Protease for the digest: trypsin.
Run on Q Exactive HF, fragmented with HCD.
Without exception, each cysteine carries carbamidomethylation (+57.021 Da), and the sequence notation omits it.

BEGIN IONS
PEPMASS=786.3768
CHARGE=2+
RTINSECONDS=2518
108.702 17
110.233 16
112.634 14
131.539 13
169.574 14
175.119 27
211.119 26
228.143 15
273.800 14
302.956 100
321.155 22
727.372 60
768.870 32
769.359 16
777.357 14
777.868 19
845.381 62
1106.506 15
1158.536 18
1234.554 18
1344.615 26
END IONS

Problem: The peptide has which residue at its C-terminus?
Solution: R, that is, arginine.

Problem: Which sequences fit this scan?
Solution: ARGEVVDYSEQYR [confident, 99%]

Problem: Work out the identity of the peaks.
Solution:
- 175.12: y1
- 211.12: b2-NH3
- 228.14: b2
- 321.16: y2-NH3
- 727.37: b7
- 777.36: precursor-H2O++
- 777.87: precursor-NH3++
- 845.38: y6
- 1106.51: b10
- 1158.54: y9
- 1234.55: b11
- 1344.62: y11

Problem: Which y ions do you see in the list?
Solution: y1, y6, y9 and y11.

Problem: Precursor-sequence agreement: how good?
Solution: Theoretical m/z = 786.3761, thus error = +0.9 ppm.

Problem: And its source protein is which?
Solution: Histone acetyltransferase KAT6A (KAT6A, Q92794), residues 426 to 438.

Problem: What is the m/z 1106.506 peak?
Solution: Assignment for m/z 1106.506: b10, i.e. the first 10 residues (ARGEVVDYSE), charge 1+.